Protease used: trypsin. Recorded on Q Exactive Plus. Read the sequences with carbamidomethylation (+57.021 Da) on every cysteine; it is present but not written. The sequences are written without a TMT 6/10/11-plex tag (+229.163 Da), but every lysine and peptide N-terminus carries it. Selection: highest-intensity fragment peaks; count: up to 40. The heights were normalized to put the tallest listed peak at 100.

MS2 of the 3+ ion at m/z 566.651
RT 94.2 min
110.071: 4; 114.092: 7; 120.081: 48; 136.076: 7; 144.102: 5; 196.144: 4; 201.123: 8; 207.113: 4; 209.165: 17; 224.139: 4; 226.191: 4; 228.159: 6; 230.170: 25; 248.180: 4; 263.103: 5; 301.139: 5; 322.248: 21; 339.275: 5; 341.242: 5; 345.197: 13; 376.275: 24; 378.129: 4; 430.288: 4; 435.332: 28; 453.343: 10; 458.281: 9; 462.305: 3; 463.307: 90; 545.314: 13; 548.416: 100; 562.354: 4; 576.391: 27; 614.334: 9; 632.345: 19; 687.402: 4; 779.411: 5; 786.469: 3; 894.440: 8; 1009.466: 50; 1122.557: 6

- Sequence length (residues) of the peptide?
  The peptide has 11 residues.

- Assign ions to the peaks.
  376.275 is y1 +K, 463.307 is y2 +S, 576.391 is y3 +I, 345.197 is b1 +D, 458.281 is b2 +I, 545.314 is b3 +S, 632.345 is b4 +S, 779.411 is b5 +F, 894.440 is b6 +D, 1009.466 is b7 +D, 1122.557 is b8 +L, 614.334 is b4-H2O, 430.288 is a2, 201.123 is internal IS, 263.103 is internal FD, 378.129 is internal FDD, 120.081 is F immonium, 230.170 is tag ion

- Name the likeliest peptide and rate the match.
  {"DISSFDDLISK": 0.99}

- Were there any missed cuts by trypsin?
  The peptide contains none.

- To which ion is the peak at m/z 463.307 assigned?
  That's y2 at m/z 463.307, in other words the last 2 residues (SK), charge 1+.